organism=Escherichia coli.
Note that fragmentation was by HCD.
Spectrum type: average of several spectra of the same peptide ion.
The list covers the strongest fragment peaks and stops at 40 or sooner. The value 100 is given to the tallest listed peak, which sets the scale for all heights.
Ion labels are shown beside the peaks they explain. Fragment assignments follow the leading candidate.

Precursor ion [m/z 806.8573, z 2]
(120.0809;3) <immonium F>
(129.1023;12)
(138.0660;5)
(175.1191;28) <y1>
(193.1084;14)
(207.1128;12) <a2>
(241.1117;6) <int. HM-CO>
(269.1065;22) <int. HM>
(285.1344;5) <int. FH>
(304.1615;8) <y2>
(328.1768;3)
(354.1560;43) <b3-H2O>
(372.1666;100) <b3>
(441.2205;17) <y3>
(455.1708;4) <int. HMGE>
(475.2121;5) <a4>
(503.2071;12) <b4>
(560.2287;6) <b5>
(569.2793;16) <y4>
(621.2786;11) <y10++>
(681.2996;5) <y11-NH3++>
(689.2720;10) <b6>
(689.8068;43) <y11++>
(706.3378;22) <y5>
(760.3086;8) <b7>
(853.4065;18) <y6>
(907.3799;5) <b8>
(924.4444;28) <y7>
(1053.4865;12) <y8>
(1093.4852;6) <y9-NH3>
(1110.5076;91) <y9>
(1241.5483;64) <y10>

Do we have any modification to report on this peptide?
None.

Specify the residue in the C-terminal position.
Arginine, R.

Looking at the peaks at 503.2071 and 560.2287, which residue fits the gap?
The difference is 57.0216, which corresponds to glycine (G), residue mass 57.0215.

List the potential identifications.
SFHMGEAFHQHER
ID confidence: near certain, 99%